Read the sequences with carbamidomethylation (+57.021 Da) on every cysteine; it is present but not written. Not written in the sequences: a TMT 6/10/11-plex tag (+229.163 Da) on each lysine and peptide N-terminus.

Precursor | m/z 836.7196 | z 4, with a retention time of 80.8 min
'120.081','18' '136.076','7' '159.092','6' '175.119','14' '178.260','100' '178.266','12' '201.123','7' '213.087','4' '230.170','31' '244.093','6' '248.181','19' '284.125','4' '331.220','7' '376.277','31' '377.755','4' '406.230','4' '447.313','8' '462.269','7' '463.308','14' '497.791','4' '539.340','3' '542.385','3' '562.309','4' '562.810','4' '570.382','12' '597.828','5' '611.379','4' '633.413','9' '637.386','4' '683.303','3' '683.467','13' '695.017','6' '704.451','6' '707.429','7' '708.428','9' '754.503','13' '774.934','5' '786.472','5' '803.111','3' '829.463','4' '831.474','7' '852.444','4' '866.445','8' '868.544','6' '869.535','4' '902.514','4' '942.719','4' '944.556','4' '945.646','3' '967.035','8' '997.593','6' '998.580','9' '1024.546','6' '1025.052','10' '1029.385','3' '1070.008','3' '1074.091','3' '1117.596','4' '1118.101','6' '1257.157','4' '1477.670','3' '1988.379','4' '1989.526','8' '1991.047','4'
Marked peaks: {"175.119": "y1 +R", "331.220": "y2 +R", "774.934": "y14(2+)", "831.474": "y15(2+) +L", "902.514": "y17(2+) +AA", "1024.546": "y19(2+) +DE", "1074.091": "y20(2+) +V", "1117.596": "y21(2+) +S", "570.382": "b4", "683.467": "b5 +L", "754.503": "b6 +A", "868.544": "b7 +N", "997.593": "b8 +E", "967.035": "b17(2+)", "542.385": "a4", "230.170": "whole tag", "1025.052": "y19(2+) 13C", "1118.101": "y21(2+) 13C"}
Call: IGGILANELSVDEAALHAAVIAINEAIDRR
Estimated probability: 90%
Theoretical neutral mass: 3342.8462 Da; Matched intensity: 29%; Cleavages seen: 14 of 29; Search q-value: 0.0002; Measured neutral mass: 3342.849 Da; Order not fixed by the main ion series: I1-I4, D12-E13, A18-D28

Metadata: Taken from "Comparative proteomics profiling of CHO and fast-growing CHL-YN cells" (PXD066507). Derived from Cricetulus griseus. Sample details: tmt channels: CHO-K1-IgG cells, CHL-YN-IgG cells, lung tissue (triplicates); fraction: 12. Enzyme used for proteolysis: trypsin. Setup: Orbitrap Fusion Lumos, HCD.